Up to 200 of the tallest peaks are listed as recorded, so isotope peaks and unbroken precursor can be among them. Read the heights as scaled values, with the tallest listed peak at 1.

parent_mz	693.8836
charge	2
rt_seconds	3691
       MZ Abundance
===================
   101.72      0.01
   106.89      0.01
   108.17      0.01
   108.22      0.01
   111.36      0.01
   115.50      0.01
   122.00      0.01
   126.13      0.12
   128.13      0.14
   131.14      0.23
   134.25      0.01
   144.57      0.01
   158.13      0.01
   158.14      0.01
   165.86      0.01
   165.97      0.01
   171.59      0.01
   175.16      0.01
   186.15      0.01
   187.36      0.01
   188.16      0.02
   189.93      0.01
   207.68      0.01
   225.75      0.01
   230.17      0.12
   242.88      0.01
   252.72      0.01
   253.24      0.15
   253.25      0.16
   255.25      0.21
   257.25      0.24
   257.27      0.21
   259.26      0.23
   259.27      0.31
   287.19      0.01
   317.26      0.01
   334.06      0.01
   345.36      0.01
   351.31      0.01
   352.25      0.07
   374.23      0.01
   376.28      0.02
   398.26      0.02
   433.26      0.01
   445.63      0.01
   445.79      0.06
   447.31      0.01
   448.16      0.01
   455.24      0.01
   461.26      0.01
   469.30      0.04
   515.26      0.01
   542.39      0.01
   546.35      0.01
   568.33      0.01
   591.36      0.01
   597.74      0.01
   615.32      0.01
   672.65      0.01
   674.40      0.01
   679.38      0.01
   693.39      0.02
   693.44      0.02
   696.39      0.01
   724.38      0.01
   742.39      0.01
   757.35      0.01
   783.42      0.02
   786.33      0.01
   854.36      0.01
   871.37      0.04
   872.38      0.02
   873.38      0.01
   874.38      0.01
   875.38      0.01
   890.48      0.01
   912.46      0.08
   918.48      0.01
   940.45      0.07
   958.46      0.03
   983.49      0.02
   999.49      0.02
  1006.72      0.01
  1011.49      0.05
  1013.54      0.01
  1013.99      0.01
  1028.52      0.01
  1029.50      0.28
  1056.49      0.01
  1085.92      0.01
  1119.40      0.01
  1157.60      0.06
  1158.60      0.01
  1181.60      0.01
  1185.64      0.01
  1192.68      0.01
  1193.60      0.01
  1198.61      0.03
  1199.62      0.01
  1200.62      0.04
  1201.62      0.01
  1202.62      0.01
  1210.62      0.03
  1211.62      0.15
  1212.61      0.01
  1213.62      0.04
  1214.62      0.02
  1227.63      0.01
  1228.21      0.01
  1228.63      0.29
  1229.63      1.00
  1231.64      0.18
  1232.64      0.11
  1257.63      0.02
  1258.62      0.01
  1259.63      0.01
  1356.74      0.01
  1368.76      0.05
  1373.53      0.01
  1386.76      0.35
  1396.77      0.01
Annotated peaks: no assignments
Interpretation: unassigned

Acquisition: The sample comes from Mytilus galloprovincialis. Conditions of this sample: material: oocytes; multiplexed conditions: seawater control, DMSO 1.5 M, ethylene glycol 1.5 M, each cryoprotectant with flash freezing or monitored slow freezing; fraction: 4. Digestion protease: trypsin. Analysis was carried out on LTQ Orbitrap Elite.